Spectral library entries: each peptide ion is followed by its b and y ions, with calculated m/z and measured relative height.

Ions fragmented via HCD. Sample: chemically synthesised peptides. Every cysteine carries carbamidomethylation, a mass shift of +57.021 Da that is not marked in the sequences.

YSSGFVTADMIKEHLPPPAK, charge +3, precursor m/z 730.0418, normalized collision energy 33
```
147.113  100 <y1+>
218.150  20 <y2+>
251.103  170 <b2+>
315.203  150 <y3+>
412.255  400 <y4+>
508.798  10 <y9++>
509.308  999 <y5+>
622.392  80 <y6+>
630.860  50 <y11++>
688.374  50 <y12++>
723.892  90 <y13++>
759.451  40 <y7+>
774.416  270 <y14++>
823.950  150 <y15++>
888.494  80 <y8+>
897.485  50 <y16++>
925.995  50 <y17++>
969.511  120 <y18++>
1013.027  60 <y19++>
1016.589  110 <y9+>
1129.673  30 <y10+>
1260.713  10 <y11+>
1375.740  20 <y12+>
1446.777  20 <y13+>
1547.825  40 <y14+>
```

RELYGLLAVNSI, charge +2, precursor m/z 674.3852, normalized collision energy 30
```
132.102  80 <y1+>
219.134  330 <y2+>
333.177  190 <y3+>
366.706  50 <b6++>
423.248  220 <b7++>
432.245  50 <y4+>
458.766  250 <b8++>
508.300  60 <b9++>
562.298  30 <b4+>
608.838  160 <b11++>
732.404  470 <b6+>
845.488  500 <b7+>
916.525  999 <b8+>
1015.594  589 <b9+>
1129.636  250 <b10+>
1216.668  30 <b11+>
```

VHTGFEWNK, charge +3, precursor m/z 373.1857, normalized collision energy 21
```
147.113  170 <y1+>
224.121  60 <y3++>
237.135  220 <b2+>
261.156  250 <y2+>
336.161  80 <b6++>
395.204  539 <b4+>
447.235  999 <y3+>
542.272  719 <b5+>
576.278  390 <y4+>
671.315  60 <b6+>
```

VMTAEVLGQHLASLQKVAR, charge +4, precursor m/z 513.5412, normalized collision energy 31
```
175.119  110 <y1+>
231.116  300 <b2+>
237.163  20 <y4++>
246.156  60 <y2+>
301.193  20 <y5++>
332.164  40 <b3+>
345.224  110 <y3+>
357.735  30 <y6++>
374.896  40 <y10+++>
436.590  70 <y12+++>
436.769  50 <y8++>
473.319  130 <y4+>
474.284  140 <y13+++>
493.311  60 <y9++>
507.307  180 <y14+++>
550.321  100 <y15+++>
561.841  350 <y10++>
574.000  190 <y16+++>
601.378  130 <y5+>
607.683  130 <y17+++>
625.870  70 <y11++>
651.363  70 <y18+++>
654.381  909 <y12++>
710.923  999 <y13++>
714.462  40 <y6+>
760.457  529 <y14++>
801.494  140 <y7+>
824.978  689 <y15++>
860.497  280 <y16++>
872.531  260 <y8+>
911.021  70 <y17++>
985.615  130 <y9+>
1122.674  40 <y10+>
1307.754  20 <y12+>
```

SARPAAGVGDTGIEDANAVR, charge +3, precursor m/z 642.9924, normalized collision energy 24
```
159.076  10 <b2+>
175.119  100 <y1+>
274.187  60 <y2+>
306.167  10 <b7++>
315.178  50 <b3+>
345.224  60 <y3+>
355.701  70 <b8++>
384.212  40 <b9++>
387.691  40 <y7++>
441.725  70 <b10++>
444.233  70 <y8++>
459.267  120 <y4+>
472.743  30 <y9++>
492.249  280 <b11++>
520.760  240 <b12++>
523.267  90 <y10++>
530.305  150 <y5+>
554.305  110 <b6+>
577.302  220 <b13++>
609.291  20 <y12++>
611.326  140 <b7+>
641.823  80 <b14++>
645.331  440 <y6+>
699.336  30 <b15++>
710.394  240 <b8+>
734.855  40 <b16++>
758.374  10 <y16++>
767.416  100 <b9+>
774.374  999 <y7+>
791.876  20 <b17++>
806.900  10 <y17++>
827.395  50 <b18++>
882.443  180 <b10+>
887.458  140 <y8+>
944.480  320 <y9+>
983.490  100 <b11+>
1040.512  350 <b12+>
1045.527  60 <y10+>
1153.596  50 <b13+>
1160.554  20 <y11+>
1217.576  40 <y12+>
```

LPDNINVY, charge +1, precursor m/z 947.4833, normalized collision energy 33
```
182.081  30 <y1+>
211.144  80 <b2+>
281.150  20 <y2+>
326.171  80 <b3+>
395.193  130 <y3+>
440.214  999 <b4+>
508.277  160 <y4+>
553.298  330 <b5+>
622.320  100 <y5+>
667.341  270 <b6+>
766.409  160 <b7+>
834.399  40 <y7+>
```